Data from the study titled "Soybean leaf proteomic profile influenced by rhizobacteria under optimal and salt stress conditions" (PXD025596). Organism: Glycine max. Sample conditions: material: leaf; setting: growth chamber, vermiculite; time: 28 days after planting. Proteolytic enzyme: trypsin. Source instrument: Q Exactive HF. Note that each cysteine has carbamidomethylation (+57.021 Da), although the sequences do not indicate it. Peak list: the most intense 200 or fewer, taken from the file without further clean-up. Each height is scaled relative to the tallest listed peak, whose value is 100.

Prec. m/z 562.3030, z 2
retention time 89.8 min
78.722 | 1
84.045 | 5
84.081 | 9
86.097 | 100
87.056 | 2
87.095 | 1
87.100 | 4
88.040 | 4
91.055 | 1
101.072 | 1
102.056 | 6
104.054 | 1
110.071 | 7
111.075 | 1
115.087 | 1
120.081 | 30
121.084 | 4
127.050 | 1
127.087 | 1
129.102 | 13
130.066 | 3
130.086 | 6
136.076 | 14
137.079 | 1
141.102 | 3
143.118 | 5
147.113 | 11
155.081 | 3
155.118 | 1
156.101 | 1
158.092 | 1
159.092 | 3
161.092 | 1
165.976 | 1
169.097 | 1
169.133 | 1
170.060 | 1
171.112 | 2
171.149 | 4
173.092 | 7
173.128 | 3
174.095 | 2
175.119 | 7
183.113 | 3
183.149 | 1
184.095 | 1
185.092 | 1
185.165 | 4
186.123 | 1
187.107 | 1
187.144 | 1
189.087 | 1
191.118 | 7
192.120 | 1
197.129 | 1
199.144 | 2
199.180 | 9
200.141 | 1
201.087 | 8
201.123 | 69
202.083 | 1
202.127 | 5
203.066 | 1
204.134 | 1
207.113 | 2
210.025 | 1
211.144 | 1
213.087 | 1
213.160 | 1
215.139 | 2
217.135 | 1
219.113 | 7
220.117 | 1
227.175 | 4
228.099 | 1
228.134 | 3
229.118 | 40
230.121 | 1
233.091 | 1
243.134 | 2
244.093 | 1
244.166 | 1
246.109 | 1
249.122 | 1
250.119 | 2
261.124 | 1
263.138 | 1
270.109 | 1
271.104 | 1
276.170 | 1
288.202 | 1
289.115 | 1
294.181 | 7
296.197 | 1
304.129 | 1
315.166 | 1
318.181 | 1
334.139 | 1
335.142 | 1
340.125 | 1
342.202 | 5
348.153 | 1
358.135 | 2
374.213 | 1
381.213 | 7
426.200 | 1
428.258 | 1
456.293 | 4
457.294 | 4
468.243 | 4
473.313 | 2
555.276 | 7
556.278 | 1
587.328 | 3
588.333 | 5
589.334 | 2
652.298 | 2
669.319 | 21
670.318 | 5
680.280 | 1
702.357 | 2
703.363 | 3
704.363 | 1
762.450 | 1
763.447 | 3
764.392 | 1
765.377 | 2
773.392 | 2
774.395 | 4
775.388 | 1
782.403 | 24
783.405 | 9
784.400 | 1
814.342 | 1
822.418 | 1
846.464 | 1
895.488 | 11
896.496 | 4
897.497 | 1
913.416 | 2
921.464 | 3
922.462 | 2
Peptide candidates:
1. DLILNSSSFK: high, 99%
Mods: none
Formula: C50H82N12O17
Share of listed intensity explained: 67%
Annotation: imm(K-NH3) at 84.081 | imm(L/I) at 86.097 | imm(N) at 87.056 | imm(L/I) M+1 at 87.100 | a_1 at 88.040 | imm(F) at 120.081 | imm(F) M+1 at 121.084 | y_1-H2O at 129.102 | y_1-NH3 at 130.086 | y_1 at 147.113 | LI-CO internal at 199.180 | LN-CO internal at 200.141 | a_2 at 201.123 | NS internal at 202.083 | a_2 M+1 at 202.127 | LI internal at 227.175 | LN internal at 228.134 | b_2 at 229.118 | b_2 M+1 at 230.121 | NSS-H2O internal at 271.104 | y_2-H2O at 276.170 | NSS internal at 289.115 | y_2 at 294.181 | LNS internal at 315.166 | b_3 at 342.202 | y_3 at 381.213 | y_4 at 468.243 | y_5 at 555.276 | y_5 M+1 at 556.278 | y_6-NH3 at 652.298 | y_6 at 669.319 | y_6 M+1 at 670.318 | y_7-H2O at 764.392 | y_7-NH3 at 765.377 | y_7 at 782.403 | y_7 M+1 at 783.405 | y_8 at 895.488 | y_8 M+1 at 896.496 | y_8 M+2 at 897.497